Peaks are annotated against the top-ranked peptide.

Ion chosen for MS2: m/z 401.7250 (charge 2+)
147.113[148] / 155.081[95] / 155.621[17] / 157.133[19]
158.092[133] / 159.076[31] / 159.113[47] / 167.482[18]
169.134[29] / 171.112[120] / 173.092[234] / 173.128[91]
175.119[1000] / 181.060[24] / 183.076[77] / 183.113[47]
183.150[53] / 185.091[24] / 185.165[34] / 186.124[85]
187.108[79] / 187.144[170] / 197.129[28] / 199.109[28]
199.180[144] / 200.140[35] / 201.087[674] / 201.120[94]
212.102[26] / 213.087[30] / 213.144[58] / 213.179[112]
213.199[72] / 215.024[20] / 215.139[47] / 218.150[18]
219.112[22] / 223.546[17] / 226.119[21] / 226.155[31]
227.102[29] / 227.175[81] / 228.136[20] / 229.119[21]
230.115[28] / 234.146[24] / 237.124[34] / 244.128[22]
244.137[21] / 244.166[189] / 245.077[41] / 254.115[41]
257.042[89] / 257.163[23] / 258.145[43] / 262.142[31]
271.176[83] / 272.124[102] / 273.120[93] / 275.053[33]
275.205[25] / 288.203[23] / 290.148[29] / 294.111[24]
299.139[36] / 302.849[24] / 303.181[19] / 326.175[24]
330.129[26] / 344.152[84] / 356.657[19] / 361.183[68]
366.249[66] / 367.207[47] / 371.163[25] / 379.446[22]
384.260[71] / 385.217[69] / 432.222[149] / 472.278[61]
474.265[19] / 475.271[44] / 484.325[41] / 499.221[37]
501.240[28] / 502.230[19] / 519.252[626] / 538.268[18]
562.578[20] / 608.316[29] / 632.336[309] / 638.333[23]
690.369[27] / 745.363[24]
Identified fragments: 158.092 -> y1-17, 171.112 -> b2, 175.119 -> y1, 212.102 -> internal-SAA-18, 230.115 -> internal-SAA, 273.120 -> y2-17, 290.148 -> y2, 344.152 -> y3-17, 361.183 -> y3, 432.222 -> y4, 501.240 -> y5-18, 502.230 -> y5-17, 519.252 -> y5, 632.336 -> y6
Candidates:
1. GIISAADR, 0.99
Precursor mass error: +1.2 ppm | Explained intensity: 37% | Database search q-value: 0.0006 | Protein match: Uridine 5'-monophosphate synthase (UMPS, P11172) | Residues: 452-459

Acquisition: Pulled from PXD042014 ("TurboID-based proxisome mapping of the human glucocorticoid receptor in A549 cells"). The specimen is from Homo sapiens. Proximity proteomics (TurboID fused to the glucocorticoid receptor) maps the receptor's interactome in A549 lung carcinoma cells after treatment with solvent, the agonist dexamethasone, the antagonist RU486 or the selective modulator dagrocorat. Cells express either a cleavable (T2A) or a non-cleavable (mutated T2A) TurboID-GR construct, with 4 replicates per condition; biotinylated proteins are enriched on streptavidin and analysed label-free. Sample details: strain: A549; material: cells; extract: streptavidin pull-down of biotinylated proteins. Enzymatic digestion was performed using trypsin. The spectra come from Q Exactive HF, and fragmentation was by HCD.